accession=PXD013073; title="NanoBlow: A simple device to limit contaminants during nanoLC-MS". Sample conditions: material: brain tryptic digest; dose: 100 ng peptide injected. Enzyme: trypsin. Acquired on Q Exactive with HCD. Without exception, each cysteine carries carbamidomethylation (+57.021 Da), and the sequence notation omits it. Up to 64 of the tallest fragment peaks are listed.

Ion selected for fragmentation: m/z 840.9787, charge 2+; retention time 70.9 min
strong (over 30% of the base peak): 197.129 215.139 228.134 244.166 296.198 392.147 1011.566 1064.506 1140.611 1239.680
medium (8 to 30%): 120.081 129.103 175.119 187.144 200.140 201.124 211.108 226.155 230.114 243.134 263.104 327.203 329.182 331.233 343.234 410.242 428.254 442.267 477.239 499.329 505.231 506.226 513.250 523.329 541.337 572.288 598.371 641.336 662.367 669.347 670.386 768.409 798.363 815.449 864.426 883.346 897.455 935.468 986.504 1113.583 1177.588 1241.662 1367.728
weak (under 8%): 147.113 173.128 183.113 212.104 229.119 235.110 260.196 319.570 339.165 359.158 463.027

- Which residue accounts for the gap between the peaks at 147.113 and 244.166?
  The residue mass of proline (P) is 97.053, which matches the gap of 97.053.

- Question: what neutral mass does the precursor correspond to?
  M = (m/z − 1.00728) × 2 = 1679.943 Da.

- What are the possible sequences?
  ITVQVEPVCGVGVVPK
Probability: 0.99
Alternatives: none found

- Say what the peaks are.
  y1-H2O: 129.103
y1: 147.113
TV-CO internal: 173.128
TV-H2O internal: 183.113
a2: 187.144
b2-H2O: 197.129
VQ-CO internal: 200.140
TV internal: 201.124
VE-H2O internal: 211.108
b2: 215.139
y2-H2O: 226.155
VQ internal: 228.134
VE internal: 229.119
y2: 244.166
b3-H2O: 296.198
VQV internal: 327.203
TVQ internal: 329.182
y3: 343.234
TVQV internal: 428.254
b4: 442.267
y5: 499.329
PVCGV internal: 513.250
b5-H2O: 523.329
b5: 541.337
b6: 670.386
y8: 815.449
y10: 1011.566
y11: 1140.611
y12: 1239.680
y13: 1367.728
Looks chimeric with: FDEILEASDGIM(ox)VAR (2+, m/z 841.42): y1 175.119, b2 263.104, b3 392.147, b4 505.231, y6 662.367, y8 864.426, y9 935.468, y10 1064.506, y11 1177.588